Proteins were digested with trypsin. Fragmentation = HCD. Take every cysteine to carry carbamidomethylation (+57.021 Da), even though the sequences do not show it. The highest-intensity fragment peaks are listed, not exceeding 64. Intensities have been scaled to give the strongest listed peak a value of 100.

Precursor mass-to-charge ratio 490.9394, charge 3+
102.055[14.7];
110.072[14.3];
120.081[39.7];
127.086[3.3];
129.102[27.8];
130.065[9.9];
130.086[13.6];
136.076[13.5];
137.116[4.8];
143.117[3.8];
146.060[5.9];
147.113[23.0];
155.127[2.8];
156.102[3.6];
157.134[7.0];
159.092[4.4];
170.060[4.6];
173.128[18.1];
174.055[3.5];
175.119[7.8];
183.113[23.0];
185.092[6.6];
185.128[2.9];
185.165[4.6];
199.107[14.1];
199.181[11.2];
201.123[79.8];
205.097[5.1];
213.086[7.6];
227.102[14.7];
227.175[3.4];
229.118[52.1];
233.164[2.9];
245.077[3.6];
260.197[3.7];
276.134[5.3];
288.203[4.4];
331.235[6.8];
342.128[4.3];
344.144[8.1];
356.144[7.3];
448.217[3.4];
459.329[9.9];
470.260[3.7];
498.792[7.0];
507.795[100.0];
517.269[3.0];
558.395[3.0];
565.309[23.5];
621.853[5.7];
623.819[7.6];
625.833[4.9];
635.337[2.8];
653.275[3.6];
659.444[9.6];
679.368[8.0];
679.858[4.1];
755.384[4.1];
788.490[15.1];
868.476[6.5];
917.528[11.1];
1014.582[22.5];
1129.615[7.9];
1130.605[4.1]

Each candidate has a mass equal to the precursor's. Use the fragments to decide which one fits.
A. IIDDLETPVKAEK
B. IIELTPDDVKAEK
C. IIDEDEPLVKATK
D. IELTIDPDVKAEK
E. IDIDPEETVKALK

Choice E, IDIDPEETVKALK. Matched b and y ions per candidate: 7 for A, 3 for B, 6 for C, 2 for D and 15 for E.

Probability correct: 99%
Interpreted peaks: [(102.055, "imm. E"), (129.102, "y1-H2O"), (130.086, "y1-NH3"), (147.113, "y1"), (157.134, "AL-CO internal"), (185.092, "DP-CO internal"), (185.128, "AL internal"), (199.107, "PE-CO internal"), (201.123, "a2"), (213.086, "DP internal"), (227.102, "PE internal"), (229.118, "b2"), (260.197, "y2"), (331.235, "y3"), (342.128, "DPE internal"), (344.144, "DID internal"), (356.144, "PEE internal"), (459.329, "y4"), (498.792, "y9-H2O++"), (507.795, "y9++"), (558.395, "y5"), (565.309, "y10++"), (621.853, "y11++"), (659.444, "y6"), (679.368, "y12++"), (788.490, "y7"), (917.528, "y8"), (1014.582, "y9"), (1129.615, "y10")]